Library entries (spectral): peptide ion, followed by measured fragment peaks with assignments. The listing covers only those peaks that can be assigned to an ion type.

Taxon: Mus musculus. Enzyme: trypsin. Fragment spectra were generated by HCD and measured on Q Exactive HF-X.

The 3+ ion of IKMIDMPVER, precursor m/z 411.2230
(86.10, 100%) <imm L/I>
(104.05, 33%) <imm M>
(175.12, 28%) <y1>
(242.19, 7%) <b2>
(250.64, 21%) <y4^2>
(304.16, 13%) <y2>
(360.16, 6%) <internal MID>
(373.22, 6%) <b3>
(403.23, 23%) <y3>
(488.25, 8%) <internal KMID>
(500.28, 62%) <y4>
(601.34, 9%) <b5>
(631.32, 4%) <y5>
(732.38, 2%) <b6>
ID confidence: 98%

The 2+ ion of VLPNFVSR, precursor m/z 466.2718
(70.07, 71%) <imm P>
(72.08, 40%) <imm V>
(86.10, 58%) <imm L/I>
(175.12, 10%) <y1>
(184.11, 8%) <internal PN-28>
(185.16, 100%) <a2>
(212.10, 32%) <internal PN>
(213.16, 23%) <b2>
(245.12, 3%) <y2-17>
(262.15, 15%) <y2>
(351.68, 17%) <y6-17^2>
(359.17, 12%) <internal PNF>
(360.20, 66%) <y6^2>
(361.22, 14%) <y3>
(416.74, 2%) <y7^2>
(458.24, 3%) <internal PNFV>
(508.29, 38%) <y4>
(605.30, 8%) <y5-17>
(622.33, 44%) <y5>
(701.37, 2%) <y6-18>
(702.36, 4%) <y6-17>
(719.38, 98%) <y6>
(832.47, 2%) <y7>
ID confidence: 99%

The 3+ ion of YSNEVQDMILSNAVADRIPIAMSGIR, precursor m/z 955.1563
(202.08, 7%) <internal SN>
(216.10, 6%) <internal NE-28>
(223.11, 7%) <a2>
(226.08, 7%) <internal NE-18>
(244.09, 19%) <internal NE>
(251.10, 6%) <b2>
(331.12, 13%) <internal SNE>
(343.16, 12%) <internal NEV>
(347.13, 6%) <b3-18>
(365.15, 8%) <b3>
(430.19, 7%) <internal SNEV>
(477.16, 5%) <b4-17>
(494.19, 29%) <b4>
(557.33, 9%) <y10^2>
(565.26, 8%) <a5>
(576.23, 5%) <b5-17>
(593.25, 9%) <b5>
(650.37, 5%) <y12^2>
(699.90, 3%) <y13^2>
(721.33, 3%) <b6>
(735.42, 5%) <y14^2>
(792.45, 6%) <y15^2>
(835.95, 22%) <y16^2>
(844.47, 11%) <y8>
(892.50, 43%) <y17^2>
(949.04, 27%) <y18^2>
(1014.56, 33%) <y19^2>
(1072.07, 54%) <y20^2>
(1136.11, 100%) <y21^2>
(1185.64, 48%) <y22^2>
(1241.64, 6%) <y23-17^2>
(1250.16, 11%) <y23^2>
(1307.18, 7%) <y24^2>
ID confidence: 99%